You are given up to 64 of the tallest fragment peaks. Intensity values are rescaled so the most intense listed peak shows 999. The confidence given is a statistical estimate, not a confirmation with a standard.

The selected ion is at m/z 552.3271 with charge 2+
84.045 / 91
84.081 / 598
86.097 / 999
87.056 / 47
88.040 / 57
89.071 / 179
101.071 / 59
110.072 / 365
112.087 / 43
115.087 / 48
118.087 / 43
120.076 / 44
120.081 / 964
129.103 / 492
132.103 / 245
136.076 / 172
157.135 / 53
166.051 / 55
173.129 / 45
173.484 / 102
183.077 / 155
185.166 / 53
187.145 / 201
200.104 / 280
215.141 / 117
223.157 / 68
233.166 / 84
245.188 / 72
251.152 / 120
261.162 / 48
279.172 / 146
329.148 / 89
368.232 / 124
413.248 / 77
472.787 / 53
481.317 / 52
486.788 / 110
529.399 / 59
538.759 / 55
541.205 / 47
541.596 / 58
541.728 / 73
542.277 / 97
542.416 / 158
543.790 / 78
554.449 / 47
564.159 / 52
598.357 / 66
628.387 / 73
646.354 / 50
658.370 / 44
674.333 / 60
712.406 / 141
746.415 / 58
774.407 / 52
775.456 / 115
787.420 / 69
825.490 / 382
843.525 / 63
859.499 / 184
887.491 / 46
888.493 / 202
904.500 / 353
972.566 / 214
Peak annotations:
ion	m/z
y1	132.103
y2	279.172
b5	598.357
b6	712.406
b7	825.490
b7++	413.248
b8	972.566
b8++	486.788
y2-H2O	261.162
imm Q-NH3	84.045
imm K-NH3	84.081
imm L/I	86.097
imm N	87.056
imm D	88.040
imm Q	101.071
imm F	120.081
Peptide: KLDQINLFL
Certainty: 80%
Neutral mass: 1102.640 Da

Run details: This one is from Homo sapiens. Recorded for this sample: run type: fraction series; strain: SK-N-MC expressing HLA-A*02:01; material: cells; health: Ewing sarcoma; treatment: interferon gamma; dose: 100 IU/mL; time: 24 h; extract: HLA class I peptides (bb7.2 immunoprecipitation); fraction: 7. A protease was not used on the sample before the peptides were measured. Data were collected with HCD fragmentation on Orbitrap Fusion.